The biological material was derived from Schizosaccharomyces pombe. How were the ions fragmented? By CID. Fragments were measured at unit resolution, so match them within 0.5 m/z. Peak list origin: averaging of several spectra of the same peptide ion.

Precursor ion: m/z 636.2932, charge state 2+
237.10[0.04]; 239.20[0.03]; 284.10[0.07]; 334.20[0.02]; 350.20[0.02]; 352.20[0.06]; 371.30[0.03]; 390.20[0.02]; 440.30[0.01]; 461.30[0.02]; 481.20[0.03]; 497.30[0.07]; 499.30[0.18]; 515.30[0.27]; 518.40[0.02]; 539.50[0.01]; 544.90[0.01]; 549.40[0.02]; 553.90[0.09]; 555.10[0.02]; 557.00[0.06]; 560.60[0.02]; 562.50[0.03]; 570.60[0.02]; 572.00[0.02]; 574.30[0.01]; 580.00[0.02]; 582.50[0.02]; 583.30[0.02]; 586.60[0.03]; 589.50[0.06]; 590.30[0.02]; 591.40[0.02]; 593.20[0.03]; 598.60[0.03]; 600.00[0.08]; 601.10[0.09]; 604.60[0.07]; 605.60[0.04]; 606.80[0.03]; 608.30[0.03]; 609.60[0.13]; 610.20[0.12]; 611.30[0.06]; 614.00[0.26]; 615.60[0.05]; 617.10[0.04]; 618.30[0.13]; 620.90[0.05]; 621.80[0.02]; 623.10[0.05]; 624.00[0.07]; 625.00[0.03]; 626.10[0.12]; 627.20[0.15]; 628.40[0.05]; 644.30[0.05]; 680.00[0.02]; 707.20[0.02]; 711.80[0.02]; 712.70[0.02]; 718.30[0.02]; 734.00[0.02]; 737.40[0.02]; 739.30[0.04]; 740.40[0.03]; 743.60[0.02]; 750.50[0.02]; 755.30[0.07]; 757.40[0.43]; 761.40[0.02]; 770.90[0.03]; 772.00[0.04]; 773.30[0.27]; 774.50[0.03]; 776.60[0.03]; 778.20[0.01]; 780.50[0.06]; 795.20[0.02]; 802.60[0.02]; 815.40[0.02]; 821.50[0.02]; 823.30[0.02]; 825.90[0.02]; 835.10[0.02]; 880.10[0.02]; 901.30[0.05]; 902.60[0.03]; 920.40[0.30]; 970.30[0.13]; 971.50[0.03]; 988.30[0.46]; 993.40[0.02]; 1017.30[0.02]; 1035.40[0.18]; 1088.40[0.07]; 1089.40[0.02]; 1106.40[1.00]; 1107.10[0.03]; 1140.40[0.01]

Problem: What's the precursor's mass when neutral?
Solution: 1270.572 Da, found by subtracting 1.00728 from the m/z and multiplying the difference by 2.

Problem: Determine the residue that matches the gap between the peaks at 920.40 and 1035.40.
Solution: Subtraction gives 115.00, which matches the residue mass of aspartate (D) (115.03).

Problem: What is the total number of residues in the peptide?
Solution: 11 residues in total.

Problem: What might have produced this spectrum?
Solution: GLISQEEYDAF [99%]

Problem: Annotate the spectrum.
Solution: 237.10 = y2, 284.10 = b3, 334.20 = y3-H2O, 352.20 = y3, 371.30 = b4, 481.20 = b5-H2O, 499.30 = b5, 515.30 = y4, 610.20 = b6-H2O, 626.10 = y5-H2O, 627.20 = precursor-H2O²⁺, 644.30 = y5, 739.30 = b7-H2O, 755.30 = y6-H2O, 757.40 = b7, 773.30 = y6, 901.30 = y7, 920.40 = b8, 970.30 = y8-H2O, 988.30 = y8, 1035.40 = b9, 1088.40 = b10-H2O, 1106.40 = b10

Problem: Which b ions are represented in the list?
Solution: b3, b4, b5, b7, b8, b9 and b10.